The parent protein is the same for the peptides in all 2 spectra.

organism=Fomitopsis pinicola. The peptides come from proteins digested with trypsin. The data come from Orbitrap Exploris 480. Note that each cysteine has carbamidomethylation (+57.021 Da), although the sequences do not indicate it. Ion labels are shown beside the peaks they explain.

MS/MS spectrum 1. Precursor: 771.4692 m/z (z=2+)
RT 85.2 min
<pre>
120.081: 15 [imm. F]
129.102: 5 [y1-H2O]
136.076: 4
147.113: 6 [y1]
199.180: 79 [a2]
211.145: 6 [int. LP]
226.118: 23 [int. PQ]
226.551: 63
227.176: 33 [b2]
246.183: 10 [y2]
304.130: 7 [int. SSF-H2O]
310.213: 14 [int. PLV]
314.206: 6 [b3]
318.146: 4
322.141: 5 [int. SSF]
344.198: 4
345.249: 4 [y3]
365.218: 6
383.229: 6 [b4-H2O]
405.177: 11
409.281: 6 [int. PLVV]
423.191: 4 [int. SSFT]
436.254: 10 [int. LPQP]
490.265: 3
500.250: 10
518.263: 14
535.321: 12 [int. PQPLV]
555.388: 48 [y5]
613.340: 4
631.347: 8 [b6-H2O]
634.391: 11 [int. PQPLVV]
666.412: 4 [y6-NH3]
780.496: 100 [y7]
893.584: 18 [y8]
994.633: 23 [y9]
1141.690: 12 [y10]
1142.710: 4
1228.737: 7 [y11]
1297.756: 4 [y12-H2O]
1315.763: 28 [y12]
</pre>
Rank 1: LISSFTLPQPLVVK 0.99

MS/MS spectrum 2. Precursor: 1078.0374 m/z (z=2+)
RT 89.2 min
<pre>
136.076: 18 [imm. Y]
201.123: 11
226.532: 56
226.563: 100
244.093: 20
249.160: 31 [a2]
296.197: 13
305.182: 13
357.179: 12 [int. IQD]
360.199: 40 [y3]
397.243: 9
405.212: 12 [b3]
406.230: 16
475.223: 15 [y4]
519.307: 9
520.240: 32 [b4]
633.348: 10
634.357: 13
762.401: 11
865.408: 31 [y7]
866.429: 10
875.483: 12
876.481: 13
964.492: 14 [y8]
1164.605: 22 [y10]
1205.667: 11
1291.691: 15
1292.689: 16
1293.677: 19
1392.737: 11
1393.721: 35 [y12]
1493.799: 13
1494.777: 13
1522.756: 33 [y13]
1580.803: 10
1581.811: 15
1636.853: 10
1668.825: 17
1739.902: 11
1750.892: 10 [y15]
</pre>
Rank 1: YIQDIETQSLVNYLDGQR 0.99
Looks chimeric with: LTVTASSTTSGTAVIENLTTGK/2 at m/z 1076.57, with y3 305.182, y4 406.230, y7 762.401, y8 875.483

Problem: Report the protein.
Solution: Piwi domain-containing protein (FOMPIDRAFT_1026619, S8DHV9, Fomitopsis schrenkii).

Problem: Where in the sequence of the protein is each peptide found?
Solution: LISSFTLPQPLVVK (210-223), YIQDIETQSLVNYLDGQR (247-264).

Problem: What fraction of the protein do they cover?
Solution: 32 of its 986 residues (3%).